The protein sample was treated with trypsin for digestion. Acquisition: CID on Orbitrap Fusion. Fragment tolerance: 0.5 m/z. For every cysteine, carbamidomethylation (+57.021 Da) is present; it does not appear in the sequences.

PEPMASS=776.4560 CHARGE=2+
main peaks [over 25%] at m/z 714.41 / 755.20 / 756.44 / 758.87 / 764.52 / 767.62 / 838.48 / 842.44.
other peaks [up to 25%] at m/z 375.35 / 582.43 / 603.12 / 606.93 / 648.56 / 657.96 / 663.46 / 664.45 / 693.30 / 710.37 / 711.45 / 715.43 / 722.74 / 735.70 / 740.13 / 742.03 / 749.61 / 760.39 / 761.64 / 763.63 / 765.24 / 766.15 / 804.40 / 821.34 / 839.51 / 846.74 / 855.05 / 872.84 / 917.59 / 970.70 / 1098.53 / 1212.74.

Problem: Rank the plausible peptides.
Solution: LLLNQQQPELLSR (confidence 0.99)

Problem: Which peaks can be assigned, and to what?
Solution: 375.35 [y_3] | 582.43 [b_5] | 606.93 [y_10++] | 663.46 [y_11++] | 693.30 [b_6-NH3] | 710.37 [b_6] | 714.41 [y_6] | 715.43 [y_6 isotope] | 767.62 [precursor-H2O++] | 838.48 [b_7] | 839.51 [b_7 isotope] | 842.44 [y_7] | 917.59 [b_8-H2O] | 970.70 [y_8] | 1098.53 [y_9] | 1212.74 [y_10]

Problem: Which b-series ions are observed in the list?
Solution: b5, b6 and b7.